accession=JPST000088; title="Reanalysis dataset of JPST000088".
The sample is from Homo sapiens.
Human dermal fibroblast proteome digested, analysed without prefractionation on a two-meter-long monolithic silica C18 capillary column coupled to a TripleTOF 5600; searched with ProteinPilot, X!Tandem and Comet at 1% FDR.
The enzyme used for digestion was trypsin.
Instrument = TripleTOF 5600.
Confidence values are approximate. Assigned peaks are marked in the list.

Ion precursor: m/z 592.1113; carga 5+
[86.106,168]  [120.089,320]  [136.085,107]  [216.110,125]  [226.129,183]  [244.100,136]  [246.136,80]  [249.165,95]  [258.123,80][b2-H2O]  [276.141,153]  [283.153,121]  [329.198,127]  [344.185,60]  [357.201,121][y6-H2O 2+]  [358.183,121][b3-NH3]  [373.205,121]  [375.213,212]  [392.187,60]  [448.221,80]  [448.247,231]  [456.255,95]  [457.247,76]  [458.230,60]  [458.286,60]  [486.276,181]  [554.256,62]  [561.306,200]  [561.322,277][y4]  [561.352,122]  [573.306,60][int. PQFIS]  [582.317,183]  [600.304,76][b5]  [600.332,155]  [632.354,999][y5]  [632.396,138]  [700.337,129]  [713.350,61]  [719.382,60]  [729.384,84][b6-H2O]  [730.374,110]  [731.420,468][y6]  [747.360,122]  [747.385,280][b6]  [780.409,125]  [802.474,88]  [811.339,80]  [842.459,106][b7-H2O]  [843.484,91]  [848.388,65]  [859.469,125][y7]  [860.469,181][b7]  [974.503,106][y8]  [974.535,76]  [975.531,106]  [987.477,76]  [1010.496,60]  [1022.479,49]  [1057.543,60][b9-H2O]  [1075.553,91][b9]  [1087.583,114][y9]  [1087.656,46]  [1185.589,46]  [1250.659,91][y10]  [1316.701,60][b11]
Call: QFVPQFISQLQNEFYLDQVALSWR
Est. probability: 99%
Modified residues: none | Matched intensity: 41% | Bonds covered: 12 of 23 | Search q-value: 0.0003 | Source protein: Collagen alpha-2(VI) chain (COL6A2, P12110) | Protein's organism: Homo sapiens | Neutral mass: 2955.520 Da | Order taken from the database: Q1-Q5, S8-Q9, L10-Q11, N12-F14, L21-R24